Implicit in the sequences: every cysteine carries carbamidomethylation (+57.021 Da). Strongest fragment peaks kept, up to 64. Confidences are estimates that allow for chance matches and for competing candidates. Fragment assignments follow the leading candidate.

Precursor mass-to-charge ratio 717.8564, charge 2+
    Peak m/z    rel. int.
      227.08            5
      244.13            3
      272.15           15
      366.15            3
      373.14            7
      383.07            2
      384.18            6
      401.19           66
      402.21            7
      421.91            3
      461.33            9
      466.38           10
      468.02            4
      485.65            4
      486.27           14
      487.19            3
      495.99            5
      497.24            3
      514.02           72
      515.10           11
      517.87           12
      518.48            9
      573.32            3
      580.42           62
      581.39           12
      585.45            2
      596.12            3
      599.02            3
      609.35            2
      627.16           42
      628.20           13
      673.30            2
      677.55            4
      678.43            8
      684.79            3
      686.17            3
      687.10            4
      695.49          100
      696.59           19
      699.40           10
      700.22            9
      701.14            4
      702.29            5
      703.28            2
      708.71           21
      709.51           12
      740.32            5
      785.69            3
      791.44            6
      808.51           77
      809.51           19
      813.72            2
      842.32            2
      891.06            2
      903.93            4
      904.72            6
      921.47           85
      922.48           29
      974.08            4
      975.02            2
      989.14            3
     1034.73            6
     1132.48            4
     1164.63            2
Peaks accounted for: y3 +YKR at 466.38, y4 +N at 580.42, y5 +D at 695.49, y6 +I at 808.51, y7 +L at 921.47, y7(2+) at 461.33, y8 +I at 1034.73, y8(2+) at 517.87, b2 +CQ[Ammonia-loss] at 272.15, b3 +E at 401.19, b5 +IL at 627.16, b6 +I at 740.32, b9 +DNY at 1132.48, y5-NH3 at 678.43, y6-NH3 at 791.44, b3-NH3 at 384.18, b4-NH3 at 497.24, b5-H2O at 609.35, a2 at 244.13, a3 at 373.14, a4 at 486.27, parent-H2O(2+) at 708.71, b3 isotope at 402.21, y4 isotope at 581.39, b5 isotope at 628.20, y5 isotope at 696.59, y6 isotope at 809.51, y7 isotope at 922.48
Best match: CQ[Ammonia-loss]EILIDNYKR
Match probability: 0.75
Alternative assignments: other [0.25]
Measured neutral mass: 1433.698 Da

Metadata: This one is from Verticillium longisporum. Conditions of this sample: strain: Vl43; material: culture supernatant (exoproteome); medium: simulated xylem medium; time: 4 days in test medium after 4 days pre-culture. The digesting enzyme was trypsin. For these measurements the instrument was LTQ Orbitrap Velos and fragmentation was done by CID. Low-resolution MS/MS; allow 0.5 m/z on fragment masses.